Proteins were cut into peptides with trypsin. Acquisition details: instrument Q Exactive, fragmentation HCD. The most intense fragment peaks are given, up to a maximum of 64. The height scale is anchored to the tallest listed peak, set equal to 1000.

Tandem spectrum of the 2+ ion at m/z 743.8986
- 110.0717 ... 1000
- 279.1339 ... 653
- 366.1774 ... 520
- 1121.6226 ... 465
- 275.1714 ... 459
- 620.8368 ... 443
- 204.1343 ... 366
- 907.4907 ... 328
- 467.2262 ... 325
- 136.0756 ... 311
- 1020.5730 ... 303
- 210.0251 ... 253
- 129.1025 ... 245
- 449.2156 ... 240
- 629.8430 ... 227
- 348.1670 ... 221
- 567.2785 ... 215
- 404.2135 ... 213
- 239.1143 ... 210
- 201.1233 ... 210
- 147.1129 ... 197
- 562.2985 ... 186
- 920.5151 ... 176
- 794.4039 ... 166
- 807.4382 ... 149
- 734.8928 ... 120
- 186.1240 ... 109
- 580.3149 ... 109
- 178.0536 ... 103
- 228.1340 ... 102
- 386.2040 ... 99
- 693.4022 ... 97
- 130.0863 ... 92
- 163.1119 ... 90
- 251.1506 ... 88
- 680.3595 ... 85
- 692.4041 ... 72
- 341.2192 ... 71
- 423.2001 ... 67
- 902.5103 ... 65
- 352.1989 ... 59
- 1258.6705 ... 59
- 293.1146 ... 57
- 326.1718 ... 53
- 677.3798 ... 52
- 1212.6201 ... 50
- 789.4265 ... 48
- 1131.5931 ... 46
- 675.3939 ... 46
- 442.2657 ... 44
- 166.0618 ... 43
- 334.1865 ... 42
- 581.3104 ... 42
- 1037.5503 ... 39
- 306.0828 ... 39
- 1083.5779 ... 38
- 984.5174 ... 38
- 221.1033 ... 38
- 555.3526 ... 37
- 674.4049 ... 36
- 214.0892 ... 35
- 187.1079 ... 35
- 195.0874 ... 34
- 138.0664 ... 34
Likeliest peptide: DIHTILNLYEAGK, 0.99
Calculated monoisotopic mass: 1485.7827 Da
Error: -0.1 ppm
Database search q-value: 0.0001
Assignments:
- 110.0717 ... 1000 <Imm-H>
- 279.1339 ... 653 <none>
- 366.1774 ... 520 <b3>
- 1121.6226 ... 465 <y10>
- 275.1714 ... 459 <y3>
- 620.8368 ... 443 <y11-H2O++>
- 204.1343 ... 366 <y2>
- 907.4907 ... 328 <y8>
- 467.2262 ... 325 <b4>
- 136.0756 ... 311 <Imm-Y>
- 1020.5730 ... 303 <y9>
- 210.0251 ... 253 <none>
- 129.1025 ... 245 <y1-H2O>
- 449.2156 ... 240 <b4-H2O>
- 629.8430 ... 227 <y11++>
- 348.1670 ... 221 <b3-H2O>
- 567.2785 ... 215 <y5>
- 404.2135 ... 213 <y4>
- 239.1143 ... 210 <internal HT>
- 201.1233 ... 210 <a2>
- 147.1129 ... 197 <y1>
- 562.2985 ... 186 <b5-H2O>
- 920.5151 ... 176 <b8>
- 794.4039 ... 166 <y7>
- 807.4382 ... 149 <b7>
- 734.8928 ... 120 <prec-H2O++>
- 186.1240 ... 109 <y2-H2O>
- 580.3149 ... 109 <b5>
- 178.0536 ... 103 <none>
- 228.1340 ... 102 <internal LN>
- 386.2040 ... 99 <y4-H2O>
- 693.4022 ... 97 <b6>
- 130.0863 ... 92 <y1-NH3>
- 163.1119 ... 90 <none>
- 251.1506 ... 88 <internal IH>
- 680.3595 ... 85 <y6>
- 692.4041 ... 72 <none>
- 341.2192 ... 71 <internal ILN>
- 423.2001 ... 67 <none>
- 902.5103 ... 65 <b8-H2O>
- 352.1989 ... 59 <internal IHT>
- 1258.6705 ... 59 <y11>
- 293.1146 ... 57 <internal YE>
- 326.1718 ... 53 <none>
- 677.3798 ... 52 <y12-H2O++>
- 1212.6201 ... 50 <b10>
- 789.4265 ... 48 <b7-H2O>
- 1131.5931 ... 46 <none>
- 675.3939 ... 46 <none>
- 442.2657 ... 44 <internal TILN>
- 166.0618 ... 43 <none>
- 334.1865 ... 42 <internal IHT-H2O>
- 581.3104 ... 42 <none>
- 1037.5503 ... 39 <none>
- 306.0828 ... 39 <none>
- 1083.5779 ... 38 <b9>
- 984.5174 ... 38 <none>
- 221.1033 ... 38 <internal HT-H2O>
- 555.3526 ... 37 <none>
- 674.4049 ... 36 <none>
- 214.0892 ... 35 <none>
- 187.1079 ... 35 <y2-NH3>
- 195.0874 ... 34 <none>
- 138.0664 ... 34 <none>